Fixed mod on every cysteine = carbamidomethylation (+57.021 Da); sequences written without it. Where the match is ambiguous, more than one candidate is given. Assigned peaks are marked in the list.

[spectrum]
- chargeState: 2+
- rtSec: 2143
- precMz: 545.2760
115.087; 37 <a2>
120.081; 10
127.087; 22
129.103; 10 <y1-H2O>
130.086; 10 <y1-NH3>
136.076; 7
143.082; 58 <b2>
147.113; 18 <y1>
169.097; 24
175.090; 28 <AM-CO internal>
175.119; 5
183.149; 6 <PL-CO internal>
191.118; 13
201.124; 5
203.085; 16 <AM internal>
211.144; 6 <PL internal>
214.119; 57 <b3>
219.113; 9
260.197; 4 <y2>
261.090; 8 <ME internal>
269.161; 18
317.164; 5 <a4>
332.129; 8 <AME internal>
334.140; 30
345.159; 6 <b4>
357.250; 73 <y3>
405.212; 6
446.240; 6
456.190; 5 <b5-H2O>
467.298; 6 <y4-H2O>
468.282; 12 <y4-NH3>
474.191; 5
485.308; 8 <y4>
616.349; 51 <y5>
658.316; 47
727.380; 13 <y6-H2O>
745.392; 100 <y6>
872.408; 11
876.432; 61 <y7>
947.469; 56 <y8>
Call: AAAMEMQPLK 99%
PTMs: none
Elemental formula: C46H80N12O14S2
Explained intensity: 75%
Cleavages seen: 8 of 9
Protein match: Plasma membrane calcium-transporting ATPase 2 (ATP2B2, Q01814)
Residues: 354-363
Organism: Homo sapiens
Order taken from the database: none

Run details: The sample was sourced from Homo sapiens. Fragmentation method: HCD.